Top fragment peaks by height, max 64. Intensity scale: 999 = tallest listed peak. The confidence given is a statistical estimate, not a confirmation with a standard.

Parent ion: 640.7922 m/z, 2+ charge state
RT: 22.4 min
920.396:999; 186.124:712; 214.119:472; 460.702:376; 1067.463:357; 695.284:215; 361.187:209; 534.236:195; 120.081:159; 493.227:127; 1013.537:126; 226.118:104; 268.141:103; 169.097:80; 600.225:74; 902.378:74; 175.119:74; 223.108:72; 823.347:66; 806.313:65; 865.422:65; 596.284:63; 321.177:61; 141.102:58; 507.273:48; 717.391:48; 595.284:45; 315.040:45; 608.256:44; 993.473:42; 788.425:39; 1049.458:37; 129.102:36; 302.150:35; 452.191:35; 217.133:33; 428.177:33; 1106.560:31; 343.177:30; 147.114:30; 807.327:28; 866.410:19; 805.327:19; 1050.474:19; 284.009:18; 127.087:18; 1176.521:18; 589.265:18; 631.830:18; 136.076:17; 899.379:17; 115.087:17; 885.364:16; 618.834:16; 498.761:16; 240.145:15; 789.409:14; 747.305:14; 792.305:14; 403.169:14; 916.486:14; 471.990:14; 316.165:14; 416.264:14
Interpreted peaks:
y1 +K 147.114
y3 +SS 321.177
y5 +GD 493.227
y6 +D 608.256
y7 +S 695.284
y8 +Q 823.347
y9 +P 920.396
y9(2+) 460.702
y10 +F 1067.463
y10(2+) 534.236
b2 +NV 214.119
b3 +F 361.187
y1-H2O 129.102
y8-H2O 805.327
y8-NH3 806.313
y8-H2O(2+) 403.169
y9-H2O 902.378
y9-NH3(2+) 452.191
y10-H2O 1049.458
b3-H2O 343.177
a2 186.124
internal PQ 226.118
internal PQSD 428.177
internal PQSDGD 600.225
immonium F 120.081
ID: NVFPQSDGDSSK (0.99)
Calculated monoisotopic mass: 1279.5681 Da
Mass error: +1.4 ppm
Explained intensity: 77%
From protein: Heat shock 70 kDa protein 4L (HSPA4L, O95757)
Neutral mass: 1279.570 Da
Order taken from the database: N1-V2, G8-D9

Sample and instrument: Species of origin: Homo sapiens. Fragmentation = HCD.